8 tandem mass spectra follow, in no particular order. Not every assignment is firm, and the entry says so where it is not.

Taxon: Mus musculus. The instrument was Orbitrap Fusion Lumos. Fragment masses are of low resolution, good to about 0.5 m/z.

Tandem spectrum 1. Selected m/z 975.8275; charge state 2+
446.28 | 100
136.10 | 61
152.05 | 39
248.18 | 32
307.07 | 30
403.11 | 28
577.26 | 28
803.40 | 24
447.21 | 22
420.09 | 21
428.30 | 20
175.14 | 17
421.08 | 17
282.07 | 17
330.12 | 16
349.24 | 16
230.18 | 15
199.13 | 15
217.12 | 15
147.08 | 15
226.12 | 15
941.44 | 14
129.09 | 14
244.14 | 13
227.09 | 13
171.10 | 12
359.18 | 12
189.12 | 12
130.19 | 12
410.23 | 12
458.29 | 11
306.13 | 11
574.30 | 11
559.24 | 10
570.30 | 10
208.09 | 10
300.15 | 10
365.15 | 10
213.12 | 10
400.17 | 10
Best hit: SENS(+79.97)STQS(+79.97)S(+79.97)PEMPTTK
Chance of being right: 0.20
Competing matches: SENSS(+79.97)TQS(+79.97)S(+79.97)PEMPTTK [0.15]; SENS(+79.97)S(+79.97)TQSS(+79.97)PEMPTTK [0.15]; SENS(+79.97)ST(+79.97)QSS(+79.97)PEMPTTK [0.10]; another sequence or form [0.40]
Same sequence; the site is what is uncertain.
Ions assigned (top candidate):
147.08: y1
248.18: y2
349.24: y3
446.28: y4
577.26: y5
803.40: y7
217.12: b2
129.09: y1-H2O
230.18: y2-H2O
428.30: y4-H2O
199.13: b2-H2O
400.17: b4-H3PO4
189.12: a2
447.21: y4 M+1

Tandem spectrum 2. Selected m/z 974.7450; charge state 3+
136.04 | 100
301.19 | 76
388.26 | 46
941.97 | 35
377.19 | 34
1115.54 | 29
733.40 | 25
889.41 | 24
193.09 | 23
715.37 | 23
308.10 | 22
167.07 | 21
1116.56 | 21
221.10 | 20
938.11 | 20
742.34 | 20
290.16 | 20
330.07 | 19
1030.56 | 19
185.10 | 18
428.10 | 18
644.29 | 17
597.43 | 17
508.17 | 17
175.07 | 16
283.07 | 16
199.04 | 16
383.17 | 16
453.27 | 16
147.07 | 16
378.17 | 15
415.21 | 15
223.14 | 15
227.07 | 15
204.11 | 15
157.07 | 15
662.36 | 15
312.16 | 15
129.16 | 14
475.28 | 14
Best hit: no reliable match

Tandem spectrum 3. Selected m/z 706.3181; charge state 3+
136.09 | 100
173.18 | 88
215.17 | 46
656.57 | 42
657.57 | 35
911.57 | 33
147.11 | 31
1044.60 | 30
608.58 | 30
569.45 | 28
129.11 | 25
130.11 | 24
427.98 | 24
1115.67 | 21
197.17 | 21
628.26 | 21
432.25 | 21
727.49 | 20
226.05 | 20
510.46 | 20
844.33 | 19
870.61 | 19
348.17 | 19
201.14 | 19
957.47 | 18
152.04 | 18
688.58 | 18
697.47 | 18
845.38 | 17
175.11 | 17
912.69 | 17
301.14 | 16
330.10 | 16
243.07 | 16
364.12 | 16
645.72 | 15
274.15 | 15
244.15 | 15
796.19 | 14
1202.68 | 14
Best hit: SIQGS(+79.97)STSSSASSTLSHGEVK
Chance of being right: 0.40
Competing matches: SIQGSS(+79.97)TSSSASSTLSHGEVK [0.30]; SIQGSST(+79.97)SSSASSTLSHGEVK [0.10]; SIQGSSTS(+79.97)SSASSTLSHGEVK [0.05]
Same sequence; the site is what is uncertain.
Ions assigned (top candidate):
147.11: y1
432.25: y4
569.45: y5
656.57: y6
870.61: y8
957.47: y9
1044.60: y10
1115.67: y11
1202.68: y12
645.72: y13²⁺
201.14: b2
129.11: y1-H2O
173.18: a2
301.14: a3

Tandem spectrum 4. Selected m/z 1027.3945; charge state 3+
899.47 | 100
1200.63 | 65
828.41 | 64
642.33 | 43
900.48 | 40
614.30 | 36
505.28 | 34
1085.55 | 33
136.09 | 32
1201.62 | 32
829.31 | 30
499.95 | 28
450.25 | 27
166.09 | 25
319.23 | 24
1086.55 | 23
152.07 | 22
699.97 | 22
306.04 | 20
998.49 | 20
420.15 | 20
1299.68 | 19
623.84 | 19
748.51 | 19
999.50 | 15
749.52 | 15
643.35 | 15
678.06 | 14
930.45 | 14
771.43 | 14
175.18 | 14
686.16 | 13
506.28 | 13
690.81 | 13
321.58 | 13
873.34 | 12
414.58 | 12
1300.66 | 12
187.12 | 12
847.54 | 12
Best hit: unassigned

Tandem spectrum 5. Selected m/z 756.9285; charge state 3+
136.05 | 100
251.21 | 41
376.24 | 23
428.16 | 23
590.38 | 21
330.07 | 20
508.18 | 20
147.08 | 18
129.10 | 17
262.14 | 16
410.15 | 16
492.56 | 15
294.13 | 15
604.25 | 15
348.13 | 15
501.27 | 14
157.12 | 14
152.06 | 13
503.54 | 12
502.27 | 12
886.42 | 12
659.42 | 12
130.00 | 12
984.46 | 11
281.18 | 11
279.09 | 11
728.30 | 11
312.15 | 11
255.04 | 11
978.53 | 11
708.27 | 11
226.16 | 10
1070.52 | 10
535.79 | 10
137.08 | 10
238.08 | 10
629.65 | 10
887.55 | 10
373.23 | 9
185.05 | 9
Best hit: unidentified

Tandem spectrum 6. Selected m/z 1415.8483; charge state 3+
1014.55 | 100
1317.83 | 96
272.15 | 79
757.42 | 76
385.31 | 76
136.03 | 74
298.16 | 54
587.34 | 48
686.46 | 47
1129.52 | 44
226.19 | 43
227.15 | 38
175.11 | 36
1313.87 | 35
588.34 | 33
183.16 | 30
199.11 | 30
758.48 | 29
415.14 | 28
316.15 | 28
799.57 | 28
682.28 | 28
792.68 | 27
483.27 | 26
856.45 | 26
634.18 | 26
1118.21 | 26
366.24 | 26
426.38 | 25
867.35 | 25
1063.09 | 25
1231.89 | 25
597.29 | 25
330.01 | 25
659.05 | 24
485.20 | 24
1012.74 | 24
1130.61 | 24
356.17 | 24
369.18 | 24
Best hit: no reliable match

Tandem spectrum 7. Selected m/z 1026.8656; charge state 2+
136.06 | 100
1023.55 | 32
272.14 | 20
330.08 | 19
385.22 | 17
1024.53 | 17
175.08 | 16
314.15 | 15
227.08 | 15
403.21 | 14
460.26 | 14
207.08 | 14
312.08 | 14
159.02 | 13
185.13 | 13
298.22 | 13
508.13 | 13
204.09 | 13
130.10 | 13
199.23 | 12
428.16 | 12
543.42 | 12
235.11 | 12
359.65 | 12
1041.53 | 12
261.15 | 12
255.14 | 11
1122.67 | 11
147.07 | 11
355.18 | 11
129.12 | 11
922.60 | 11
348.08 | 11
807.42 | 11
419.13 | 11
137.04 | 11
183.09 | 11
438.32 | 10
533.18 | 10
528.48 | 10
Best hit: not identified

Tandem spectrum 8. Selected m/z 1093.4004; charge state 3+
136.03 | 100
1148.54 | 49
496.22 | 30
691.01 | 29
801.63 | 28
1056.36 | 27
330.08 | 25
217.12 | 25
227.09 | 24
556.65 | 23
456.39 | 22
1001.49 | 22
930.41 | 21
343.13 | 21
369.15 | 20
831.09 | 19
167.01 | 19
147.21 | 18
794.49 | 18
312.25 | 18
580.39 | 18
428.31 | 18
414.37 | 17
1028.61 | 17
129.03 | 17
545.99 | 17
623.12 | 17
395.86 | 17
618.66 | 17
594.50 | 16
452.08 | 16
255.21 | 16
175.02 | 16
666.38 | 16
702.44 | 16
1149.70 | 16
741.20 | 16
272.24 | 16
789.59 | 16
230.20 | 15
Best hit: no peptide assigned